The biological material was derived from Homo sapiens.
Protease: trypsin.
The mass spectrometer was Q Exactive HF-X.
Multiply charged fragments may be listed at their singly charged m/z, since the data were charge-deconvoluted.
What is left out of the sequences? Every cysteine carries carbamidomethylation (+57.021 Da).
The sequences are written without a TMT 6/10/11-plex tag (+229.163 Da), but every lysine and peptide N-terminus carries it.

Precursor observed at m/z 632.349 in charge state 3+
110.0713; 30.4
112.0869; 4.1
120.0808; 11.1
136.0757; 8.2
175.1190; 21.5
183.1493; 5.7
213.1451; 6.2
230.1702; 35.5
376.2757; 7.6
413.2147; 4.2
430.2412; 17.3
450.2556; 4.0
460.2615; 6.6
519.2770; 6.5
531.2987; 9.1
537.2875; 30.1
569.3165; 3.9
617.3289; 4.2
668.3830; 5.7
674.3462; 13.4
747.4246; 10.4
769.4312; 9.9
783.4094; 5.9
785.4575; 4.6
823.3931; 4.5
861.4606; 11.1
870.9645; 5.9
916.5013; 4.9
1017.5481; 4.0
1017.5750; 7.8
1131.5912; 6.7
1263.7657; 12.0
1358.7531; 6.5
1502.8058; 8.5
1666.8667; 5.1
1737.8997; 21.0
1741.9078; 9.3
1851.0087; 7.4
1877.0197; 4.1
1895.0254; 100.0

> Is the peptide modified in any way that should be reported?
No reportable modification.

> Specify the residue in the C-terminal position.
The residue is arginine (R).

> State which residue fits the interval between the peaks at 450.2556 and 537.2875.
The gap equals 87.0319 and corresponds to serine (S), which has a residue mass of 87.0320.

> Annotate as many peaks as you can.
- 112.0869: imm(R-NH3)
- 120.0808: imm(F)
- 136.0757: imm(Y)
- 175.1190: y(1)
- 230.1702: intact tag
- 413.2147: y(4)-NH3
- 430.2412: y(4)
- 450.2556: b(2)
- 519.2770: b(3)-H2O
- 537.2875: b(3)
- 569.3165: y(5)-NH3
- 668.3830: y(6)-NH3
- 747.4246: b(5)
- 769.4312: y(7)-NH3
- 861.4606: b(6)
- 916.5013: y(8)-NH3
- 1017.5481: y(9)-NH3
- 1131.5912: y(10)-NH3
- 1358.7531: y(12)
- 1502.8058: y(14)
- 1895.0254: parent

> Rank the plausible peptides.
YGSPINTFTVRPGTR
Estimated confidence: 0.99
Also possible: -

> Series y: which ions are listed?
y1, y4, y12 and y14.

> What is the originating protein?
Uncharacterized protein C6orf132 (C6orf132, Q5T0Z8), residues 1158 to 1172.

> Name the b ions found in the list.
b2, b3, b5 and b6.